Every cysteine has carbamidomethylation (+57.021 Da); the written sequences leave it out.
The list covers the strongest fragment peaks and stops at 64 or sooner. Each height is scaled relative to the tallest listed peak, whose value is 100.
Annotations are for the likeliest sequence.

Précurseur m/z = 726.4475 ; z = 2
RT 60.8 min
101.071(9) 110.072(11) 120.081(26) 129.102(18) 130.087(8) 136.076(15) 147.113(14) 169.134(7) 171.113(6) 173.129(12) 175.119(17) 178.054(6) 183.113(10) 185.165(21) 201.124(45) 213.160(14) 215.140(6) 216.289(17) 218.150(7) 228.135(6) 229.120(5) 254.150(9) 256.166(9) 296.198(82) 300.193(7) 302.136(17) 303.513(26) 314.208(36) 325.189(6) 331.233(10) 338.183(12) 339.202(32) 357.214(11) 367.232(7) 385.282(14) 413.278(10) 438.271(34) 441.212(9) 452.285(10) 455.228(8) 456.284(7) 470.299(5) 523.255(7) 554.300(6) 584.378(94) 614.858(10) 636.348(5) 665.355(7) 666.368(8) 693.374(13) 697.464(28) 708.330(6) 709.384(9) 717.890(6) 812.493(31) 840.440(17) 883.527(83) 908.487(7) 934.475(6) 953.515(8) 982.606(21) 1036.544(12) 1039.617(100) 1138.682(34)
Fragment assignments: 1039.617 [y11], 584.378 [y6], 883.527 [y9], 296.198 [b3-H2O], 201.124 [b2], 314.208 [b3], 1138.682 [y12], 438.271 [int(PGVLA)], 812.493 [y8], 697.464 [y7], 982.606 [y10], 185.165 [int(IV-CO)], 129.102 [y1-H2O], 213.160 [int(IV)], 147.113 [y1], 385.282 [a4], 173.129 [a2], 357.214 [int(SIVG)], 413.278 [b4], 331.233 [y3], 183.113 [b2-H2O], 452.285 [b5-H2O], 256.166 [int(VGV)], 254.150 [int(PGV)], 130.087 [y1-NH3], 218.150 [y2], 300.193 [int(SIV)], 367.232 [int(IPGV)], 171.113 [int(VA)], 228.135 [int(GVA)], 470.299 [b5], 229.120 [int(DI)]
Best candidate: ISIVGVADIPGVLAK - 0.99
Calculated mass: 1450.8759 Da | Mass error: +3.1 ppm | Matched intensity: 69% | Bond coverage: 11 of 14 | From protein: Aspartokinase (KB449_10255, A0ABT6TFK0) | Protein positions: 264-278 | Precursor neutral mass: 1450.880 Da

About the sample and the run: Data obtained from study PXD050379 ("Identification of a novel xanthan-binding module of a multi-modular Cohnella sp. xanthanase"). The sample was sourced from Cohnella sp. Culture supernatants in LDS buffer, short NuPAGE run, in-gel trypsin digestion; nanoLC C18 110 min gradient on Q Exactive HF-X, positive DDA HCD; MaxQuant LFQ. Recorded for this sample: strain: 56 VKM B-36720; genome: JAZDQE000000000; material: culture supernatant (secretome); extract: in-gel tryptic digest. Digestion: trypsin. Fragmentation was done with HCD.